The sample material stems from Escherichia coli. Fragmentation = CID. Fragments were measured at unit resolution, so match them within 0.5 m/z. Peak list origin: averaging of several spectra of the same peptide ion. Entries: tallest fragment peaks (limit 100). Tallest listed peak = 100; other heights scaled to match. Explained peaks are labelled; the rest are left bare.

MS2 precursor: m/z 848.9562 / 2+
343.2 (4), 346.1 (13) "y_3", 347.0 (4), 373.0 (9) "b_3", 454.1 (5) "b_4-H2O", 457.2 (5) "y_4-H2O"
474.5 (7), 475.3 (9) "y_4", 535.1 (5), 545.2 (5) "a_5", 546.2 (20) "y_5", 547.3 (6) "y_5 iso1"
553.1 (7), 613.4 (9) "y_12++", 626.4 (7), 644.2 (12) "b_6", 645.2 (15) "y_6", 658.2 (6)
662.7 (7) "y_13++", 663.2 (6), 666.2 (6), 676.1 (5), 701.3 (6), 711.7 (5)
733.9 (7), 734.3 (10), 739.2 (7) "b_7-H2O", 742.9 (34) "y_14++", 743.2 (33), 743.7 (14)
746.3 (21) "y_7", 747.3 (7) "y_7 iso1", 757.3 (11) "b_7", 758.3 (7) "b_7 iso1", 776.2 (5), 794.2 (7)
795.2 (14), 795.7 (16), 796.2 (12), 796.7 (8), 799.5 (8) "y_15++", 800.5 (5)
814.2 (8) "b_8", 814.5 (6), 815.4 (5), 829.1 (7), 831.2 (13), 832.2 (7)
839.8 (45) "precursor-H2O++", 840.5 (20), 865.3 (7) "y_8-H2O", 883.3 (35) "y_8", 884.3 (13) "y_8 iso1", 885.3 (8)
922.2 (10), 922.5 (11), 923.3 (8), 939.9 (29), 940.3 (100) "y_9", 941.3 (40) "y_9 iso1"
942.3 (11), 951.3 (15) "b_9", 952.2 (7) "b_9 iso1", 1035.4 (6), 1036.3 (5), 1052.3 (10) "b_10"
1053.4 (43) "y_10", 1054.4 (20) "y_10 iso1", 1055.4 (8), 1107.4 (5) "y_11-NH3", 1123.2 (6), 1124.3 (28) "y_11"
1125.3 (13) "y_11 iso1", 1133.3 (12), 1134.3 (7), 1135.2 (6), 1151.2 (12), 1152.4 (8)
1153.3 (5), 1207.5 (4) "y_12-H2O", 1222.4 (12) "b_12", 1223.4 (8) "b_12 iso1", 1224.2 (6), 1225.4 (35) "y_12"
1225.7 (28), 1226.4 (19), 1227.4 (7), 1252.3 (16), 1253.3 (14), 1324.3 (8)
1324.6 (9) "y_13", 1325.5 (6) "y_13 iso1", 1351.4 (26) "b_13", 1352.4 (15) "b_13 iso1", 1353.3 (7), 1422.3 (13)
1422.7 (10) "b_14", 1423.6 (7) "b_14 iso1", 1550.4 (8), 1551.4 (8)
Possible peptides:
1. VLC(+57.02)VTALGHTVAEAQK [0.99]
Bond coverage: 14 of 15
Protein: Phosphoribosylamine--glycine ligase (purD, P15640)
Position in protein: 384-399
Protein's organism: Escherichia coli
Residues whose order the peaks leave open: Q15-K16